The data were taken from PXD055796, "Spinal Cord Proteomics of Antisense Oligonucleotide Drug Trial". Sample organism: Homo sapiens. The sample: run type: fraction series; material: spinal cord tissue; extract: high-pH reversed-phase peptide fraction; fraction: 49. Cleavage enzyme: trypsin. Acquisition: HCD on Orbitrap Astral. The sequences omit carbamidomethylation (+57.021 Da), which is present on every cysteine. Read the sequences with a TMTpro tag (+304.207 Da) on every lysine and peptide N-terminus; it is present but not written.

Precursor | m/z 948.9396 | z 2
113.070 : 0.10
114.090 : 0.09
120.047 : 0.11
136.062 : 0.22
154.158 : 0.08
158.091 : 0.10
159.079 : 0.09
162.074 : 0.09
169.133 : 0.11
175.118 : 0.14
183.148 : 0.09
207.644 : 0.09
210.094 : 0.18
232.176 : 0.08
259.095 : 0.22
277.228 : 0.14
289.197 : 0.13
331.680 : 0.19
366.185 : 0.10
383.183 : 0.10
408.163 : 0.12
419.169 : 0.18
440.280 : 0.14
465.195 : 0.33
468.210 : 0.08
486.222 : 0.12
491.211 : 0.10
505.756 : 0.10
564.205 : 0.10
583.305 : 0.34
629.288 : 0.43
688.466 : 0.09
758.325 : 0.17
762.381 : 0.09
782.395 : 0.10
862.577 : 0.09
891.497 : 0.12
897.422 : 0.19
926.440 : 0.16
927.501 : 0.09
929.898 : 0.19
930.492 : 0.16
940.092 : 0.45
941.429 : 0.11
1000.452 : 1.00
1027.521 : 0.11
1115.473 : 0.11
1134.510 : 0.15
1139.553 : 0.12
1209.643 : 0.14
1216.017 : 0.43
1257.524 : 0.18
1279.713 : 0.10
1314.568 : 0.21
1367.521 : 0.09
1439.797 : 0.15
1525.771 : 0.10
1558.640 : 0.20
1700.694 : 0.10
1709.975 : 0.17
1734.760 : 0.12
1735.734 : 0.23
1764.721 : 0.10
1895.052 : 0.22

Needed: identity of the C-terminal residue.
R = arginine.

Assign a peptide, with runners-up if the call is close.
{"YDAQDLEEFCFR": "99%"}

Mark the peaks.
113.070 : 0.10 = unknown
114.090 : 0.09 = unknown
120.047 : 0.11 = unknown
136.062 : 0.22 = unknown
154.158 : 0.08 = unknown
158.091 : 0.10 = y1-NH3
159.079 : 0.09 = unknown
162.074 : 0.09 = unknown
169.133 : 0.11 = unknown
175.118 : 0.14 = y1
183.148 : 0.09 = unknown
207.644 : 0.09 = unknown
210.094 : 0.18 = unknown
232.176 : 0.08 = unknown
259.095 : 0.22 = unknown
277.228 : 0.14 = unknown
289.197 : 0.13 = unknown
331.680 : 0.19 = unknown
366.185 : 0.10 = unknown
383.183 : 0.10 = unknown
408.163 : 0.12 = unknown
419.169 : 0.18 = unknown
440.280 : 0.14 = a1
465.195 : 0.33 = y3-NH3
468.210 : 0.08 = unknown
486.222 : 0.12 = unknown
491.211 : 0.10 = unknown
505.756 : 0.10 = unknown
564.205 : 0.10 = unknown
583.305 : 0.34 = b2
629.288 : 0.43 = y4
688.466 : 0.09 = unknown
758.325 : 0.17 = y5
762.381 : 0.09 = unknown
782.395 : 0.10 = b4
862.577 : 0.09 = unknown
891.497 : 0.12 = unknown
897.422 : 0.19 = b5
926.440 : 0.16 = unknown
927.501 : 0.09 = unknown
929.898 : 0.19 = unknown
930.492 : 0.16 = unknown
940.092 : 0.45 = unknown
941.429 : 0.11 = unknown
1000.452 : 1.00 = y7
1027.521 : 0.11 = unknown
1115.473 : 0.11 = y8
1134.510 : 0.15 = unknown
1139.553 : 0.12 = b7
1209.643 : 0.14 = unknown
1216.017 : 0.43 = unknown
1257.524 : 0.18 = unknown
1279.713 : 0.10 = unknown
1314.568 : 0.21 = y10
1367.521 : 0.09 = unknown
1439.797 : 0.15 = unknown
1525.771 : 0.10 = unknown
1558.640 : 0.20 = b10-NH3
1700.694 : 0.10 = unknown
1709.975 : 0.17 = unknown
1734.760 : 0.12 = unknown
1735.734 : 0.23 = unknown
1764.721 : 0.10 = unknown
1895.052 : 0.22 = unknown

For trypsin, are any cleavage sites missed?
Count: 0.

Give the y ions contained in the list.
y1, y4, y5, y7, y8 and y10.